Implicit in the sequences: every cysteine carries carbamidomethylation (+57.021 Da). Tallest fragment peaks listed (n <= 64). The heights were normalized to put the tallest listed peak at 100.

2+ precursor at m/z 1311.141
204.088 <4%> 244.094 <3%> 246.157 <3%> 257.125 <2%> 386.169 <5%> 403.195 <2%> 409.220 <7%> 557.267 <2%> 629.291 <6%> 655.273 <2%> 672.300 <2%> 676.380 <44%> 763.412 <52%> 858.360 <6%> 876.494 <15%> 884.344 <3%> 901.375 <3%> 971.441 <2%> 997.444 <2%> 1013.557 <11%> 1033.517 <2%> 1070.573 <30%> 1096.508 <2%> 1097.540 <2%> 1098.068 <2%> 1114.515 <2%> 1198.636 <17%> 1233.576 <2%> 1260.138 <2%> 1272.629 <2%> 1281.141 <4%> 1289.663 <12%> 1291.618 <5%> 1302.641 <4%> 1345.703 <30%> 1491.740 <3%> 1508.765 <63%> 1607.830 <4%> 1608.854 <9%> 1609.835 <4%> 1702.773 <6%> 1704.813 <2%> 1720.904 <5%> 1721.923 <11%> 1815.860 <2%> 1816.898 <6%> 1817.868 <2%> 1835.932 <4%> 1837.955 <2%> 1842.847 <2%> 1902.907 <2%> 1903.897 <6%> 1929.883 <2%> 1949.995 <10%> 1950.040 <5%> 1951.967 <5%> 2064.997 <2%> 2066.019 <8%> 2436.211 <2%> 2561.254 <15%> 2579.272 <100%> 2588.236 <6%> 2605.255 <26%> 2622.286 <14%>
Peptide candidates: {"AANEK(carb)DGGDLVYFQGHISPGIYAR": "highly likely, 90%"}
Modified residues: carbamylation on K5 | Calculated mass: 2620.2670 Da | Explained intensity: 53% | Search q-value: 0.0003 | Measured neutral mass: 2620.267 Da | Residues the ladder does not order: A1-N3, P19-I21, A23-R24
Identified fragments:
204.088 <4%>(?) 244.094 <3%>(int NE) 246.157 <3%>(y2) 257.125 <2%>(b3) 386.169 <5%>(b4) 403.195 <2%>(?) 409.220 <7%>(y3) 557.267 <2%>(b5) 629.291 <6%>(?) 655.273 <2%>(b6-NH3) 672.300 <2%>(b6) 676.380 <44%>(y6) 763.412 <52%>(y7) 858.360 <6%>(?) 876.494 <15%>(y8) 884.344 <3%>(b9-NH3) 901.375 <3%>(b9) 971.441 <2%>(?) 997.444 <2%>(?) 1013.557 <11%>(y9) 1033.517 <2%>(?) 1070.573 <30%>(y10) 1096.508 <2%>(b11-NH3) 1097.540 <2%>(?) 1098.068 <2%>(?) 1114.515 <2%>(?) 1198.636 <17%>(y11) 1233.576 <2%>(?) 1260.138 <2%>(?) 1272.629 <2%>(?) 1281.141 <4%>(?) 1289.663 <12%>(?) 1291.618 <5%>(?) 1302.641 <4%>(p-NH3^2) 1345.703 <30%>(y12) 1491.740 <3%>(y13-NH3) 1508.765 <63%>(y13) 1607.830 <4%>(y14) 1608.854 <9%>(?) 1609.835 <4%>(?) 1702.773 <6%>(?) 1704.813 <2%>(?) 1720.904 <5%>(y15) 1721.923 <11%>(?) 1815.860 <2%>(?) 1816.898 <6%>(?) 1817.868 <2%>(?) 1835.932 <4%>(y16) 1837.955 <2%>(?) 1842.847 <2%>(?) 1902.907 <2%>(?) 1903.897 <6%>(?) 1929.883 <2%>(?) 1949.995 <10%>(y18) 1950.040 <5%>(?) 1951.967 <5%>(?) 2064.997 <2%>(y19) 2066.019 <8%>(?) 2436.211 <2%>(?) 2561.254 <15%>(?) 2579.272 <100%>(?) 2588.236 <6%>(?) 2605.255 <26%>(?) 2622.286 <14%>(?)

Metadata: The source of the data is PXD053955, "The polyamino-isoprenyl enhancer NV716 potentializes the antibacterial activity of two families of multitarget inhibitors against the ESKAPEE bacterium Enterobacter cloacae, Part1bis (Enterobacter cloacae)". Sample: Enterobacter cloacae. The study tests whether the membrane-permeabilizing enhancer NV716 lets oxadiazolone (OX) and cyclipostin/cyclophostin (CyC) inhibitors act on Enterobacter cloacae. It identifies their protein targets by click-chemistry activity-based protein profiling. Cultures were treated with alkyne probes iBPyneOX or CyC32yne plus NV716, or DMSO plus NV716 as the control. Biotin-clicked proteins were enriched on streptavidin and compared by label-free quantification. The sample: strain: ATCC 23355; material: cell lysate; extract: streptavidin enrichment of click-labelled proteins. Digestion was done with trypsin. Instrument for these spectra: Q Exactive Plus. Fragment m/z values are singly charged equivalents where a charge could be assigned, and as recorded otherwise.